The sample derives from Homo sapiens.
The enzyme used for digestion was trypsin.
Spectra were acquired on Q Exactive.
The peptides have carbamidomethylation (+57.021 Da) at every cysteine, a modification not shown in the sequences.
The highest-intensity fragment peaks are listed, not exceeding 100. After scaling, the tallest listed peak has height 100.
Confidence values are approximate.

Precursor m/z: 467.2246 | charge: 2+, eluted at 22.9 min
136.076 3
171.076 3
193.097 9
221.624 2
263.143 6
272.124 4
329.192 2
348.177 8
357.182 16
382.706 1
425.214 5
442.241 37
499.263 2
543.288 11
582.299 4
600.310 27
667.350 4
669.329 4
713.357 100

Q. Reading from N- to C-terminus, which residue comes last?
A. Arginine, written R.

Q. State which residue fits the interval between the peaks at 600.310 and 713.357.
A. With a residue mass of 113.048, proline (P) with oxidation matches the gap of 113.047.

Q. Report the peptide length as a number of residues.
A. Length: 9 residues.

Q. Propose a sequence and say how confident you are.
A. GYP(+15.99)GTP(+15.99)GPR
Conf.: 0.90

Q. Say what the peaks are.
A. {"329.19": "y(3)", "442.24": "y(4)", "221.62": "y(4)²⁺", "543.29": "y(5)", "600.31": "y(6)", "713.36": "y(7)", "357.18": "y(7)²⁺", "425.21": "y(4)-NH3", "263.14": "y(5)-H2O²⁺", "582.30": "y(6)-H2O", "348.18": "y(7)-H2O²⁺", "193.10": "a(2)", "171.08": "internal P(+15.99)G", "272.12": "internal P(+15.99)GT", "136.08": "Y immonium"}

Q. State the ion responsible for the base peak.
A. Identity of m/z 713.357: y(7) - the last 7 residues (PGTPGPR), charge 1+.

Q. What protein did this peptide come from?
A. Collagen alpha-1(IV) chain (COL4A1, P02462), residues 347 to 355.

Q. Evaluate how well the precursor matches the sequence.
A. Taking 467.2249 as the calculated m/z, the error equals -0.6 ppm.

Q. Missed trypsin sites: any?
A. There are none.